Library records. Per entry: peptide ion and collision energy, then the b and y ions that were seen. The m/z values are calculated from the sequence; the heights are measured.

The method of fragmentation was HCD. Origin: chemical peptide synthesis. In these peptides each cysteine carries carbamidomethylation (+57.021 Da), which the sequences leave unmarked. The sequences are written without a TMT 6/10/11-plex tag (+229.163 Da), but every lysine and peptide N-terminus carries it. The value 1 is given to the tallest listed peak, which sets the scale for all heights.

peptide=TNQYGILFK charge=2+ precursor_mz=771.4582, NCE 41
m=793.404;h=1.00 (b5)
m=376.276;h=0.92 (y1)
m=573.319;h=0.84 (b3)
m=523.344;h=0.76 (y2)
m=445.261;h=0.61 (b2)
m=636.428;h=0.61 (y3)
m=331.218;h=0.54 (b1)
m=906.488;h=0.45 (b6)
m=736.383;h=0.38 (b4)
m=806.534;h=0.32 (y5)
m=1019.572;h=0.19 (b7)
m=969.597;h=0.15 (y6)
m=749.512;h=0.10 (y4)
m=1166.641;h=0.05 (b8)
m=1097.656;h=0.03 (y7)
m=1211.699;h=0.03 (y8)

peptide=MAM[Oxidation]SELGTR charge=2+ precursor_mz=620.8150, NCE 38
m=175.119;h=1.00 (y1)
m=446.272;h=0.81 (y4)
m=361.211;h=0.52 (b1)
m=575.315;h=0.45 (y5)
m=432.248;h=0.34 (b2)
m=662.347;h=0.26 (y6)
m=795.358;h=0.25 (b5)
m=579.283;h=0.12 (b3)
m=666.315;h=0.08 (b4)
m=276.167;h=0.07 (y2)
m=908.442;h=0.07 (b6)
m=1066.511;h=0.07 (b8)
m=880.419;h=0.06 (y8)
m=965.463;h=0.03 (b7)

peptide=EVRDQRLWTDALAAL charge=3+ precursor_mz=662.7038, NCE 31
m=892.486;h=1.00 (b13^2)
m=856.968;h=0.69 (b12^2)
m=203.139;h=0.65 (y2)
m=857.468;h=0.65 (b5)
m=365.208;h=0.58 (b4^2)
m=132.102;h=0.50 (y1)
m=764.915;h=0.50 (y13^2)
m=928.005;h=0.50 (b14^2)
m=800.426;h=0.46 (b11^2)
m=359.213;h=0.15 (b1)
m=729.409;h=0.15 (b4)
m=814.449;h=0.12 (y14^2)
m=274.176;h=0.08 (y3)
m=1257.695;h=0.08 (y11)
m=507.288;h=0.04 (b6^2)

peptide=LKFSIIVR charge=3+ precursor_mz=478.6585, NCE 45
m=175.119;h=1.00 (y1)
m=467.810;h=0.89 (b4^2)
m=424.294;h=0.28 (b3^2)
m=343.254;h=0.17 (b1)
m=350.760;h=0.16 (b2^2)
m=524.352;h=0.15 (b5^2)
m=734.456;h=0.15 (y6)
m=587.388;h=0.12 (y5)
m=274.187;h=0.10 (y2)
m=387.271;h=0.10 (y3)
m=934.613;h=0.10 (b4)
m=500.355;h=0.06 (y4)
m=546.361;h=0.05 (y7^2)
m=847.581;h=0.03 (b3)
m=580.894;h=0.02 (b6^2)
m=700.512;h=0.02 (b2)
m=1091.714;h=0.02 (y7)

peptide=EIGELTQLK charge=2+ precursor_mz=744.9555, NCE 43
m=359.213;h=1.00 (b1)
m=658.361;h=0.62 (b4)
m=376.276;h=0.55 (y1)
m=489.360;h=0.28 (y2)
m=472.297;h=0.27 (b2)
m=771.445;h=0.24 (b5)
m=529.318;h=0.22 (b3)
m=718.466;h=0.16 (y4)
m=872.493;h=0.15 (b6)
m=1000.551;h=0.14 (b7)
m=617.418;h=0.13 (y3)
m=831.550;h=0.10 (y5)
m=1017.614;h=0.10 (y7)
m=1130.698;h=0.05 (y8)
m=1113.635;h=0.04 (b8)